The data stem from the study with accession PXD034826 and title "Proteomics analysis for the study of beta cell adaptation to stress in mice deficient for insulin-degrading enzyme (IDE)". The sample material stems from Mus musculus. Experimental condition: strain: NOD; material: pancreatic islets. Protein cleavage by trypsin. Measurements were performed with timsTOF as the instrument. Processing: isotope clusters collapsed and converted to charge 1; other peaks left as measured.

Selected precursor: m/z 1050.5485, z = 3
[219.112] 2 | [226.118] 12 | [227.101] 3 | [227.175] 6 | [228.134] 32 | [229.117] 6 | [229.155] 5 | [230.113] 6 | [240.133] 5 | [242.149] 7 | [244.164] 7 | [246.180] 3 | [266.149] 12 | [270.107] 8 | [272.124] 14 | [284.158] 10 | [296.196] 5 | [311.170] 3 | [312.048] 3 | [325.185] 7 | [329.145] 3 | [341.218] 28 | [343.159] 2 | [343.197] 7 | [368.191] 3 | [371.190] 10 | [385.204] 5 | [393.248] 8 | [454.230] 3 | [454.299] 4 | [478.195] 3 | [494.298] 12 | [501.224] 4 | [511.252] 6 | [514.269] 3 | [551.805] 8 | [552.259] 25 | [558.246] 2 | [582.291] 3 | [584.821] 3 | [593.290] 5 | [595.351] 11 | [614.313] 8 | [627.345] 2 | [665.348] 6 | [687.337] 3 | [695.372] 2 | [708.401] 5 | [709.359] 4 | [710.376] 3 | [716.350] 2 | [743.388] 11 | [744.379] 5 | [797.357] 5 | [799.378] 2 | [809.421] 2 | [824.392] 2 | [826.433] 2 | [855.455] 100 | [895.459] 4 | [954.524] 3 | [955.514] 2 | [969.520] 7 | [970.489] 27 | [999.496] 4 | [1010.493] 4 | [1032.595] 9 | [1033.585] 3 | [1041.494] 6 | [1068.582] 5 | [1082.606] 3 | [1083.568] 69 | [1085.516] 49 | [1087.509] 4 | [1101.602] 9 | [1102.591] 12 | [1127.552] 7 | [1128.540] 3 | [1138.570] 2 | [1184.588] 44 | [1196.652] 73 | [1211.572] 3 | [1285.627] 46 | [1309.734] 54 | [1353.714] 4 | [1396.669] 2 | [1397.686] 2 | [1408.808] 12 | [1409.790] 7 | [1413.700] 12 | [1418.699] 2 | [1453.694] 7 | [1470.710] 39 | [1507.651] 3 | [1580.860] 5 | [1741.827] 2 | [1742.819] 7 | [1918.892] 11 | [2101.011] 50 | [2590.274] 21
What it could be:
1. NIILE(+57.02)EGKEILVGDVGQTVDDPYTTFVK - less likely
2. NIILEE(+57.02)GKEILVGDVGQTVDDPYTTFVK - less likely
3. NIILEEGK(+57.02)EILVGDVGQTVDDPYTTFVK - less likely
Positional isomers that this scan does not fully resolve.
Labelled peaks under the best match: y2 +VK 246.180 | y3 +F 393.248 | y4 +T 494.298 | y5 +T 595.351 | y7 +PY 855.455 | y8 +D 970.489 | y9 +D 1085.516 | y10 +V 1184.588 | y11 +T 1285.627 | y12 +Q 1413.700 | y13 +G 1470.710 | y16 +GDV 1741.827 | b2 +NI 228.134 | b3 +I 341.218 | b4 +L 454.299 | b7 +E(+57.02)EG 826.433 | b8 +K 954.524 | b9 +E 1083.568 | b10 +I 1196.652 | b11 +L 1309.734 | b12 +V 1408.808 | b14 +GD 1580.860 | y2-NH3 229.155 | y6-NH3++ 371.190 | y12-NH3 1396.669 | y13-NH3 1453.694 | II internal 227.175 | QT internal 230.113 | VGD internal 272.124 | GDVG internal 329.145 | PYTTFV internal 709.359